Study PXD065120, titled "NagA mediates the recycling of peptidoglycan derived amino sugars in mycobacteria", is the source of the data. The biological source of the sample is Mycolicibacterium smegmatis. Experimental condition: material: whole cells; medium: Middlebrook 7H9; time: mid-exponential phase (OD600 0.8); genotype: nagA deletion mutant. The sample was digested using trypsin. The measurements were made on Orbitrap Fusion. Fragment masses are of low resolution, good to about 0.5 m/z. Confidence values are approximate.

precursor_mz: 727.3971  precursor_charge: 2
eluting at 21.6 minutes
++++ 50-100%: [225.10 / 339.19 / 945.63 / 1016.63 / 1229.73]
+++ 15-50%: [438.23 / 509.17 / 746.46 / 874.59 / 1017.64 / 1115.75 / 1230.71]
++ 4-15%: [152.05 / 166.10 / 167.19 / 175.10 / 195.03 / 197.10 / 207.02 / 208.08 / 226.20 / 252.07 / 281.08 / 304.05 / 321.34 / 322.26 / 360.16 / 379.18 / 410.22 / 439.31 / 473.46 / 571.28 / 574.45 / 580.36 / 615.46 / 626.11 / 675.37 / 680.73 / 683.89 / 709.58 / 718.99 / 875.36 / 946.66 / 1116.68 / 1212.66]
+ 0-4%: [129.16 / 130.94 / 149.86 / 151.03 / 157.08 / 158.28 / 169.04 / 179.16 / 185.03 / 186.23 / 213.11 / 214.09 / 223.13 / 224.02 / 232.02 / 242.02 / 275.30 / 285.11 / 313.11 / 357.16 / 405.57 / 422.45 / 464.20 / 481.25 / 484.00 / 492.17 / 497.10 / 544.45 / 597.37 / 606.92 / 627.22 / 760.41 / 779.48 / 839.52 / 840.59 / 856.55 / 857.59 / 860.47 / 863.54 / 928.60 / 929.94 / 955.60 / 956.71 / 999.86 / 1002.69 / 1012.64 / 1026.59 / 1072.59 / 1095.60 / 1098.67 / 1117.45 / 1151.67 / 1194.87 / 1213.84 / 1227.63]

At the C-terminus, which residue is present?
Arginine, R.

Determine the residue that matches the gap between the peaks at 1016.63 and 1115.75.
Delta = 99.12; match: valine (V) (residue mass 99.07).

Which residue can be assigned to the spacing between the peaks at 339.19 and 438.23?
Observed 99.04, residue mass 99.07, matched to valine (V).

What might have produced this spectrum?
SHNVAAQATTLGKR
Assignment confidence: high

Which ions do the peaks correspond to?
157.08 [y1-H2O], 175.10 [y1], 197.10 [a2], 207.02 [b2-H2O], 208.08 [b2-NH3], 225.10 [b2], 322.26 [b3-NH3], 339.19 [b3], 360.16 [y3], 410.22 [a4], 438.23 [b4], 439.31 [b4 isotope], 481.25 [a5], 492.17 [b5-NH3], 509.17 [b5 or y10++], 574.45 [y5], 580.36 [b6], 615.46 [y12++], 675.37 [y6], 683.89 [y13++], 746.46 [y7], 779.48 [b8], 856.55 [y8-H2O], 857.59 [y8-NH3], 874.59 [y8], 928.60 [y9-NH3], 945.63 [y9], 946.66 [y9 isotope], 1016.63 [y10], 1017.64 [y10 isotope], 1098.67 [y11-NH3], 1115.75 [y11], 1116.68 [y11 isotope], 1212.66 [y12-NH3], 1213.84 [y12-NH3 isotope], 1229.73 [y12], 1230.71 [y12 isotope]

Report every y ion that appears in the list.
y1, y3, y5, y6, y7, y8, y9, y10, y11, y12 and y13.

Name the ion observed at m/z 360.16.
The signal at m/z 360.16 is annotated y3: the last 3 residues (GKR), charge 1+.